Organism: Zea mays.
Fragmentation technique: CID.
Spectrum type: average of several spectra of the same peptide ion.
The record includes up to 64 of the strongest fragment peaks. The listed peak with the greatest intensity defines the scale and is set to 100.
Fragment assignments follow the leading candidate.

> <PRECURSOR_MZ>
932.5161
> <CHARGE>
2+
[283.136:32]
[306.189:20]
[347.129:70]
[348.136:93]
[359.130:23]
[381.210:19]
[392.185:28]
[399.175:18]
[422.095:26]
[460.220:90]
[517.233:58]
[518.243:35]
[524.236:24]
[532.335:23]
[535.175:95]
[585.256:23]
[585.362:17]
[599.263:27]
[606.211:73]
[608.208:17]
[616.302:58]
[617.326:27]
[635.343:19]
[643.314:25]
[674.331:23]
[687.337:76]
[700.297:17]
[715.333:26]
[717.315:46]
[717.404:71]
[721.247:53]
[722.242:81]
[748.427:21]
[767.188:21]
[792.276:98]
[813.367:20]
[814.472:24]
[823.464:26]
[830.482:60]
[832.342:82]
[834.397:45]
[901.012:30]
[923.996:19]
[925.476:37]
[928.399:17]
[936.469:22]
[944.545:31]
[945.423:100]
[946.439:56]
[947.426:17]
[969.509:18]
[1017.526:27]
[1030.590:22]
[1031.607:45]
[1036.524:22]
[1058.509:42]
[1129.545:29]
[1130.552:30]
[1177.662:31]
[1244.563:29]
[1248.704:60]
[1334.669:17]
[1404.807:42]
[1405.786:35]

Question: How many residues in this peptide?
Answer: Length: 18 residues.

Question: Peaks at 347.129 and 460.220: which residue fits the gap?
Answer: They sit 113.091 apart, and that matches leucine or isoleucine (L/I) (residue mass 113.084).

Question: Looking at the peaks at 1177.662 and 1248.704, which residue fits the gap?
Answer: It works out to 71.042, which fits alanine (A) (residue mass 71.037).

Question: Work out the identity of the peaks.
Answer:
460.220: b4
687.337: b7
717.404: y7
347.129: b3
830.482: y8
1248.704: y12
616.302: b6
517.233: b5
834.397: b8
1404.807: y14
518.243: b5 isotope
283.136: b3-CH4SO
1177.662: y11
1130.552: b11-NH3
599.263: b6-NH3
823.464: y16 2+
814.472: y16-H2O 2+
1030.590: y10
923.996: p-NH3 2+

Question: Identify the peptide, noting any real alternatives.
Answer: {"M(ox)AQLGVAFSIIGEIITGK": "99%"}

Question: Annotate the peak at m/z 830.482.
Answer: The annotation at m/z 830.482 is y8, which stands for the last 8 residues (IGEIITGK), charge 1+.